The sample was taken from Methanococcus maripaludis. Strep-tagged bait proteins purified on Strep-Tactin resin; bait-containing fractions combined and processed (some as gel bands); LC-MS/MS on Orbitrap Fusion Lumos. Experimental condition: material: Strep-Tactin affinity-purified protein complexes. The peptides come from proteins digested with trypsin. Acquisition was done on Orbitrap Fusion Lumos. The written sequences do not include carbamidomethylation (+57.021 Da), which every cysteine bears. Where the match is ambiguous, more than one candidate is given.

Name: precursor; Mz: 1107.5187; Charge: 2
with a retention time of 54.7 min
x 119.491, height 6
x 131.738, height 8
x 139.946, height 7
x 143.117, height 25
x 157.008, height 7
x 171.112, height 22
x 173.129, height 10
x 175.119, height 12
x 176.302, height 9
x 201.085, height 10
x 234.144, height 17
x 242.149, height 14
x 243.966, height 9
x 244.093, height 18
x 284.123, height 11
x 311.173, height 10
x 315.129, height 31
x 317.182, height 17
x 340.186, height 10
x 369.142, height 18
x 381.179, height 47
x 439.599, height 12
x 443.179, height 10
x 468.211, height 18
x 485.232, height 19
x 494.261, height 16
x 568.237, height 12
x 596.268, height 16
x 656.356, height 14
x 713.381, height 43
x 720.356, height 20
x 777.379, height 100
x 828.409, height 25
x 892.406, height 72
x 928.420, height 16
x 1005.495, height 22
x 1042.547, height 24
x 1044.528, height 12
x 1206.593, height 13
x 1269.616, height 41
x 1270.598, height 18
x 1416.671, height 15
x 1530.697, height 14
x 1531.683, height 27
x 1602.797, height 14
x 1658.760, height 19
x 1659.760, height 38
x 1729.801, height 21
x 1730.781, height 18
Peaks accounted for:
234.144,y2
381.179,y3
494.261,y4
720.356,y6
777.379,y7
892.406,y8
1005.495,y9
1269.616,y11
1416.671,y12
1530.697,y13
1658.760,y15
1729.801,y16
171.112,b2
242.149,b3
485.232,b5
317.182,y3-CH4SO
656.356,y6-CH4SO
713.381,y7-CH4SO
828.409,y8-CH4SO
468.211,b5-NH3
596.268,b7-NH3
928.420,b10-NH3
143.117,a2
201.085,internal-EA
244.093,internal-NE
284.123,internal-GPE
315.129,internal-ANE
340.186,internal-PEL
1659.760,y15 M+1
Candidate: AVANEAGANFYTIN[Deamidated]GPELM[Oxidation]SK, probability 0.50; or AVANEAGANFYTIN[Deamidated]GPEIM[Oxidation]SK, probability 0.50
The sequence fits with Ile and with Leu.
Measured neutral mass: 2213.023 Da